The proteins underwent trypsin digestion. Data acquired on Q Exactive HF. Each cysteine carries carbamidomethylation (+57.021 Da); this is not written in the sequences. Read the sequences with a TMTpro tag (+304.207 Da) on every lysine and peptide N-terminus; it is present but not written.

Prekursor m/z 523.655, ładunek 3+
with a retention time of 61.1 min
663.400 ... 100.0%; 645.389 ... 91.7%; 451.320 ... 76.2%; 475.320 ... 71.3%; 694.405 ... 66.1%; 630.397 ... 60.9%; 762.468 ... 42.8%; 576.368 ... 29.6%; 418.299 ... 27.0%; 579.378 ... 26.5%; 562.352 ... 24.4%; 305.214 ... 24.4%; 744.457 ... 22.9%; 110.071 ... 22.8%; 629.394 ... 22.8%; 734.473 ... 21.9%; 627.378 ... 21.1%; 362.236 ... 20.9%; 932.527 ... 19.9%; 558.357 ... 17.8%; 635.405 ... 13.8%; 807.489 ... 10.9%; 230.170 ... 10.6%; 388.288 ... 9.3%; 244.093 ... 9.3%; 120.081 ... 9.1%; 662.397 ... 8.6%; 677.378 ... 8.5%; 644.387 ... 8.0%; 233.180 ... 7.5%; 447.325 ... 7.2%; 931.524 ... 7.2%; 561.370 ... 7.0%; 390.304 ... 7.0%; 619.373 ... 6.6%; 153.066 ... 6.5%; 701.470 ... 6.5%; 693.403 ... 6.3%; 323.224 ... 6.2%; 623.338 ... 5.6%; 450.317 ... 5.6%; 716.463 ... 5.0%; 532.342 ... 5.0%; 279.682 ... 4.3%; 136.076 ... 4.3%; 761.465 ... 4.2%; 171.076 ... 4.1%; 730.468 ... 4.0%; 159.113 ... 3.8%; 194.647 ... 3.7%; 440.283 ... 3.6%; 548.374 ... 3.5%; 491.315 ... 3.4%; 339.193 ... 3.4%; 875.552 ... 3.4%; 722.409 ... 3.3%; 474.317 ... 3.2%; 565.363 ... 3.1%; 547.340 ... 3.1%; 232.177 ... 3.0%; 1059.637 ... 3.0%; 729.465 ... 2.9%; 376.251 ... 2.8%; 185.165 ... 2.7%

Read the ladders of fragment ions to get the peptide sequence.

The precursor, m/z 523.655 with charge state 3+, has neutral mass 1567.943 Da.

y fragments, read from the C-terminus, starting with one water and one proton (19.018):
y1 451.320: +432.302 = K(+304.21)
y2 579.378: +128.058 = Q
y3 694.405: +115.027 = possibly D
y4 807.489: +113.084 = L/I
Difference between MH+ and the last y ion: 761.46 = a gap (residues unknown)

b series | from N-terminus | start H+ (1.007):
b1 362.236: +361.229 = G with the terminal +304.21
b2 475.320: +113.084 = L/I
b3 576.368: +101.048 = T
b4 663.400: +87.032 = S
b5 762.468: +99.068 = V
b6 875.552: +113.084 = L/I
Going from the last b ion to the whole peptide (MH+ minus water): 675.39 = a gap (residues unknown)

These singly charged ions give only part of the sequence: GLTSVL[gap 115.027]QK. L stands for leucine or isoleucine, which have the same mass.

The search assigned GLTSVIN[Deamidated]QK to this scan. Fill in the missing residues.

N[Deamidated] accounts for the 115.027 gap (calc. 115.027).
Total: 1567.943 Da calculated, 1567.943 Da from the precursor.

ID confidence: very high
What each peak is:
663.400 → b(4)
645.389 → b(4)-H2O
451.320 → y(1)
475.320 → b(2)
694.405 → y(3)
762.468 → b(5)
576.368 → b(3)
579.378 → y(2)
562.352 → y(2)-NH3
305.214 → whole tag
744.457 → b(5)-H2O
734.473 → a(5)
362.236 → b(1)
558.357 → b(3)-H2O
635.405 → a(4)
807.489 → y(4)
244.093 → int N[Deamidated]Q
677.378 → y(3)-NH3
447.325 → a(2)
561.370 → y(2)-H2O
548.374 → a(3)
339.193 → y(3)-NH3²⁺
875.552 → b(6)